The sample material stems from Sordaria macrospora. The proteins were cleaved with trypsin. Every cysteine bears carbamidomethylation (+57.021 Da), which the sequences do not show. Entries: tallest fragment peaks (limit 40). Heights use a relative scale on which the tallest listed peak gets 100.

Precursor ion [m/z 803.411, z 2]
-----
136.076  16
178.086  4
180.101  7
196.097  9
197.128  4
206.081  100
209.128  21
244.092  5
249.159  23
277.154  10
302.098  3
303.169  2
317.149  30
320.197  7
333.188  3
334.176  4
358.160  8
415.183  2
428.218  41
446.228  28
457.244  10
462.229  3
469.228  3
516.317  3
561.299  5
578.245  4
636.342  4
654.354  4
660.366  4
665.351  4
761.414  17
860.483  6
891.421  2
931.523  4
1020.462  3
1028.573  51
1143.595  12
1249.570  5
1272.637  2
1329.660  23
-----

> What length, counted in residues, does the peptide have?
Residue count: 15.

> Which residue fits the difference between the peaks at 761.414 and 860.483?
Gap 99.069: valine (V), residue mass 99.068.

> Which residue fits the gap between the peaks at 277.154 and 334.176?
Subtraction gives 57.022, which matches the residue mass of glycine (G) (57.021).

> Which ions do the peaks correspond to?
333.188 = y3 | 462.229 = y4 | 561.299 = y5 | 660.366 = y6 | 761.414 = y7 | 860.483 = y8 | 931.523 = y9 | 1028.573 = y10 | 1143.595 = y11 | 1272.637 = y12 | 1329.660 = y13 | 277.154 = b2 | 334.176 = b3 | 578.245 = b5 | 249.159 = a2 | 302.098 = internal-GED | 415.183 = internal-LGED | 136.076 = imm Y

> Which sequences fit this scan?
YLGEDPAVTVVETGR
Conf.: almost certain

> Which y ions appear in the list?
y3, y4, y5, y6, y7, y8, y9, y10, y11, y12 and y13.

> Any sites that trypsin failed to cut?
Zero missed sites.

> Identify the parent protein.
STB6-like N-terminal domain-containing protein (SMACR_01584, A0A8S9A0B7), residues 85 to 99.

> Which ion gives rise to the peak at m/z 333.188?
Peak m/z 333.188 -> y3: the last 3 residues (TGR), charge 1+.